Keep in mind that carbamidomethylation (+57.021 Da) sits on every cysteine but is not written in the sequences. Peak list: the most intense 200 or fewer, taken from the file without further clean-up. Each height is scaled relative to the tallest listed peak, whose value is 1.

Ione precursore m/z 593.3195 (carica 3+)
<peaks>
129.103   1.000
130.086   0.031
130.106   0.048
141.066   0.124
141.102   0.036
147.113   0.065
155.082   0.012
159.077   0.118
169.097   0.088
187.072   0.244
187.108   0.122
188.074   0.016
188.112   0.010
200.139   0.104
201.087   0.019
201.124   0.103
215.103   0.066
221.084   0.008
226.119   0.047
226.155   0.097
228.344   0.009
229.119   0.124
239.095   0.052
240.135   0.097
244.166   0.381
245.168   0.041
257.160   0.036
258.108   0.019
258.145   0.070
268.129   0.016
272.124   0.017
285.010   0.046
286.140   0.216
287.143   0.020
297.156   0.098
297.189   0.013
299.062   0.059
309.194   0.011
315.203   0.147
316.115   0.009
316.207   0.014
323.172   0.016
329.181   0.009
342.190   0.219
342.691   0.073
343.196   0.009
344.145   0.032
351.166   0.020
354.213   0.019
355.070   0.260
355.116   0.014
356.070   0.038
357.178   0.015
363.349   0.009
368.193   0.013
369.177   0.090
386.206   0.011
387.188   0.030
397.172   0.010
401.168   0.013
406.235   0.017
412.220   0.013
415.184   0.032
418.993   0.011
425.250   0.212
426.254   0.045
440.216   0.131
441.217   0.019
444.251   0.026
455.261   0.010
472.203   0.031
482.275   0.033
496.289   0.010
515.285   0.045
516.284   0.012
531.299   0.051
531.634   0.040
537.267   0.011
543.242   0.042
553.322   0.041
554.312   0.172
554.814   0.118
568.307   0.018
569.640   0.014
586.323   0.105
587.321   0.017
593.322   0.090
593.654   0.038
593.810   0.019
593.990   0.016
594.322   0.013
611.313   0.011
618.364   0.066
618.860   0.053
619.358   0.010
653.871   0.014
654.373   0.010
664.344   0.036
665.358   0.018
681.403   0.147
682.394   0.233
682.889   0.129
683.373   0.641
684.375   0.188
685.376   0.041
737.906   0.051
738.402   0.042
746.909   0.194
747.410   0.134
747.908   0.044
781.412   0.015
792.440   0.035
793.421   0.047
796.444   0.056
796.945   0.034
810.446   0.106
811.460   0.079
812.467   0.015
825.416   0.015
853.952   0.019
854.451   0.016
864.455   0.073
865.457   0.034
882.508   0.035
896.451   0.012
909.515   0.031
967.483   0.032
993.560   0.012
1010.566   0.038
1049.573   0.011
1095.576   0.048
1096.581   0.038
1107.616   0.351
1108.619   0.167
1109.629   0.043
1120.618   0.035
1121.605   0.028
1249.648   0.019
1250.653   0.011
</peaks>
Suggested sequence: ADVEGAKPGAAKPAAEAPK - almost certain, 99%
Modifications: none
Chemical formula: C77H128N22O26
Theoretical neutral mass: 1776.9370 Da
Matched intensity: 83%
Identified fragments:
  129.103 y1-18
  683.373 y7
  244.166 y2
  1107.616 y12
  187.072 b2
  682.394 y15^2+
  342.190 y7^2+
  286.140 b3
  425.250 int PGAAK
  746.909 y16^2+
  684.375 y7 13C
  554.312 y12^2+
  1108.619 y12 13C
  315.203 y3
  747.410 y16^2+ 13C
  440.216 b10-17^2+
  229.119 int VE
  187.108 int DV-28
  159.077 a2
  554.814 y12^2+ 13C
  586.323 y6
  200.139 int AK
  201.124 int VE-28
  297.156 int PGAA
  240.135 int PAA
  226.155 y2-18
  593.322 precursor^3+
  369.177 int PAAE
  169.097 int PA
  811.460 y8
  342.691 y7^2+ 13C
  258.145 y5^2+
  618.364 y13^2+
  215.103 int DV
  147.113 y1
  796.444 y17^2+
  618.860 y13^2+ 13C
  737.906 y16-18^2+
  531.299 y17^3+
  130.106 y1-18 13C
  1095.576 b12
  226.119 int PGA
  426.254 int PGAAK 13C
  515.285 y5
  747.908 y16^2+ 13C2
  1109.629 y12 13C2
  738.402 y16-18^2+ 13C
  543.242 b6
  685.376 y7 13C2
  245.168 y2 13C
  531.634 y17^3+ 13C
  1096.581 b12 13C
  593.654 precursor^3+ 13C
  1010.566 y11
  141.102 int PA-28
  257.160 int GAK
  882.508 y9
  796.945 y17^2+ 13C
  344.145 int DVE
  967.483 b11
  415.184 b4
  130.086 y1-17
  472.203 b5
  387.188 a4
  444.251 y4
  287.143 b3 13C
  354.213 int GAKP
  853.952 y18^2+
  201.087 int AE
  258.108 int EGA
  568.307 y6-18
  665.358 y7-18
  272.124 int AAE
  406.235 y8^2+
  587.321 y6 13C
  268.129 b3-18
  593.990 precursor^3+ 13C2
  854.451 y18^2+ 13C
  188.074 b2 13C
  357.178 int VEGA
  812.467 y8 13C
  825.416 b9
  569.640 y18^3+
  653.871 y14^2+
  316.207 y3 13C
  594.322 precursor^3+ 13C3
  401.168 int DVEG
  516.284 y5 13C
  896.451 b10
  155.082 int PG
  386.206 int EGAK
  537.267 int PAAEAP
  397.172 b4-18
  654.373 y14^2+ 13C
  619.358 y13^2+ 13C2
  188.112 int DV-28 13C
  343.196 y7^2+ 13C2

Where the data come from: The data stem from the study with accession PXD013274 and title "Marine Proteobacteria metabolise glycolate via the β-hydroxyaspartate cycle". The sample derives from Paracoccus denitrificans PD1222. Conditions of this sample: strain: PD1222; material: cells; time: mid-exponential phase; extract: SDS lysate, tryptic peptides (SP3). enzyme=trypsin. What were the spectra measured on? Q Exactive.